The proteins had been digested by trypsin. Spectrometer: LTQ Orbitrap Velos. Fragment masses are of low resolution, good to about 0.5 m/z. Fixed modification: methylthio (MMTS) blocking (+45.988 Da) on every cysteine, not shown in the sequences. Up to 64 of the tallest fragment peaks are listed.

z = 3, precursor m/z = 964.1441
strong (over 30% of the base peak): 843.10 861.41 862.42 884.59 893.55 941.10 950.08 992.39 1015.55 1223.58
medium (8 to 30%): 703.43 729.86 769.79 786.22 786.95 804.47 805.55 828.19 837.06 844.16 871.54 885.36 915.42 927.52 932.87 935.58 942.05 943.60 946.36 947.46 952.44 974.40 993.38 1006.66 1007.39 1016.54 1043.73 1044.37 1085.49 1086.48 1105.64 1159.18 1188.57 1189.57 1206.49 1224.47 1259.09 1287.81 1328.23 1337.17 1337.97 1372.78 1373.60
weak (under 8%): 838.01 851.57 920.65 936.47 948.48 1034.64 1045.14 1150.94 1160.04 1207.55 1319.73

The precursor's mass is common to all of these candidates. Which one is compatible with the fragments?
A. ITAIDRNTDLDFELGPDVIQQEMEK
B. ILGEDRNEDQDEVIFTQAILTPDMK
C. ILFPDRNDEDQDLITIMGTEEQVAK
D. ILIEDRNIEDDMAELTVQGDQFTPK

C
Looking at matched b and y ions, we get 7 for A, 5 for B, 21 for C and 3 for D.

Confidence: 99%
Peaks accounted for: {"703.43": "y6", "804.47": "y7", "861.41": "y8", "992.39": "y9", "1105.64": "y10", "1206.49": "y11", "1319.73": "y12", "1259.09": "y22++", "729.86": "b12++", "843.10": "b14++", "893.55": "b15++", "950.08": "b16++", "1015.55": "b17++", "1044.37": "b18++", "1159.18": "b20++", "1223.58": "b21++", "1287.81": "b22++", "1337.17": "b23++", "1372.78": "b24++", "974.40": "y9-H2O", "1188.57": "y11-H2O", "884.59": "b15-H2O++", "941.10": "b16-H2O++", "1006.66": "b17-H2O++", "805.55": "y7 isotope", "862.42": "y8 isotope", "993.38": "y9 isotope", "1189.57": "y11-H2O isotope", "1207.55": "y11 isotope"}